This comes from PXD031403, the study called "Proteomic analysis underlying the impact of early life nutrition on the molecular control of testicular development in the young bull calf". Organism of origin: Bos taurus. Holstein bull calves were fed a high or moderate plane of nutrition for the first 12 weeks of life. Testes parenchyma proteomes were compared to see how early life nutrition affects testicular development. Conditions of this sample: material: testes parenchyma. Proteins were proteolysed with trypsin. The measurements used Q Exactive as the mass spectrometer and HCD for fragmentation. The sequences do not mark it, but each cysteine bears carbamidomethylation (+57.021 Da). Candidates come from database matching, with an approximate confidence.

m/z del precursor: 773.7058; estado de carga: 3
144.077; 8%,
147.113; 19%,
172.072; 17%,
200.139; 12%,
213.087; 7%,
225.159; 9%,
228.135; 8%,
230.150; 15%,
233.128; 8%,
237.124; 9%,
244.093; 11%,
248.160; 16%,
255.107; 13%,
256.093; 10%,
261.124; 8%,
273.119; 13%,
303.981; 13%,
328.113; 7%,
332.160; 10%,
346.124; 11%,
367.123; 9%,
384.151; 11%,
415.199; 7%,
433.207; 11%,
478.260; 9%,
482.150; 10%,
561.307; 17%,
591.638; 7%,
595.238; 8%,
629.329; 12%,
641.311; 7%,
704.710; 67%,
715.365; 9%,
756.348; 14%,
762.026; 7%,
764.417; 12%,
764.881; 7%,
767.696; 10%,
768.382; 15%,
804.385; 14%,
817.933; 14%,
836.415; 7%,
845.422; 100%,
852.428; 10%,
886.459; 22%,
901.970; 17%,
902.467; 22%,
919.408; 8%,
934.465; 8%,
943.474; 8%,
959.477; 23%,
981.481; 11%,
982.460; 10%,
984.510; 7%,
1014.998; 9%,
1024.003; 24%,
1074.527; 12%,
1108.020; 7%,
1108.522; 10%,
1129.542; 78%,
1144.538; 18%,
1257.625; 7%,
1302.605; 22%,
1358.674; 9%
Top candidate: NGTEDLPYATKPIDYYTETK
Match confidence: 99%
PTMs: none
Chemical formula: C104H155N23O37
Calculated mass: 2318.0954 Da
Precursor mass error: +0.1 ppm
Bonds covered: 15 of 19
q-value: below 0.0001
Species: Bos taurus
Precursor neutral mass: 2318.096 Da
Residues whose order the peaks leave open: N1-G2, P7-Y8, P12-I13, T17-E18
What each peak is: 147.113 y1+ | 248.160 y2+ | 478.260 y4+ | 641.311 y5+ | 804.385 y6+ | 919.408 y7+ | 1129.542 y9+ | 1257.625 y10+ | 629.329 y10++ | 1358.674 y11+ | 715.365 y12++ | 845.422 y14++ | 901.970 y15++ | 959.477 y16++ | 1024.003 y17++ | 1074.527 y18++ | 172.072 b2+ | 273.119 b3+ | 230.150 y2-H2O+ | 836.415 y14-H2O++ | 1014.998 y17-H2O++ | 255.107 b3-H2O+ | 256.093 b3-NH3+ | 384.151 b4-H2O+ | 144.077 a2+ | 767.696 precursor-H2O+++ | 233.128 int. PY-CO | 261.124 int. PY | 328.113 int. TED-H2O | 332.160 int. PYA | 346.124 int. TED | 433.207 int. PYAT | 561.307 int. PYATK | 902.467 y15++ isotope